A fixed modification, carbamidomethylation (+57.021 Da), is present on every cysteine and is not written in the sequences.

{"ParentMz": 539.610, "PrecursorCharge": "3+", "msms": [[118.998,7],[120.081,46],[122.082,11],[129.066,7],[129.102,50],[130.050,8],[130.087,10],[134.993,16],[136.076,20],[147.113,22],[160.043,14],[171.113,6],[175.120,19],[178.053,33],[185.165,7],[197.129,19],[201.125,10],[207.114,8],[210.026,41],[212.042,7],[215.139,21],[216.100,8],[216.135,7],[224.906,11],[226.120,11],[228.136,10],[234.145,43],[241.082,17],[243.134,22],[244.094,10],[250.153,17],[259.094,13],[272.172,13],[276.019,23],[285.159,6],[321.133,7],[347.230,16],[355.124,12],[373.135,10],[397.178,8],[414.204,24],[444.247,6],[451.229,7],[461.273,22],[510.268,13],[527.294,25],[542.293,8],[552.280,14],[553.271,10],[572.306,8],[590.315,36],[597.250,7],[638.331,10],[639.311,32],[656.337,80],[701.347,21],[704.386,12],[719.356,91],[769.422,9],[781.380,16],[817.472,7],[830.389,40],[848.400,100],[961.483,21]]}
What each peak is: 129.102 = y1-H2O+; 130.087 = y1-NH3+; 147.113 = y1+; 171.113 = int GL; 201.125 = int LS; 215.139 = int LE-CO; 216.100 = int EN-CO; 216.135 = y2-H2O+; 226.120 = b2-NH3+; 228.136 = int NL; 234.145 = y2+; 241.082 = int EE-H2O; 243.134 = int LE; 244.094 = int EN; 259.094 = int EE; 347.230 = y3+; 355.124 = int EEN-H2O; 373.135 = int EEN; 444.247 = y4-NH3+; 461.273 = y4+; 510.268 = b5-NH3+; 527.294 = b5+; 572.306 = y5-H2O+; 590.315 = y5+; 638.331 = b6-H2O+; 639.311 = b6-NH3+; 656.337 = b6+; 701.347 = y6-H2O+; 719.356 = y6+; 769.422 = b7+; 830.389 = y7-H2O+; 848.400 = y7+; 961.483 = y8+
Call: NKNGLEIEEENLSK, probability 0.99
Mods: none
Monoisotopic mass: 1615.8053 Da
Share of listed intensity explained: 64%
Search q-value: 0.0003
Protein: Lysophospholipid acyltransferase (ALE1, Q08548)
Taxon: Saccharomyces cerevisiae
Measured neutral mass: 1615.808 Da

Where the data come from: The study's record names Chlamydomonas reinhardtii and Saccharomyces cerevisiae. Recorded for this sample: material: cell lysate; medium: full medium with 2% glucose; extract: GFP-Trap co-immunoprecipitation, on-bead tryptic digest. Proteins were cut into peptides with trypsin. Instrument = Q Exactive HF. Multiply charged fragments may be listed at their singly charged m/z, since the data were charge-deconvoluted.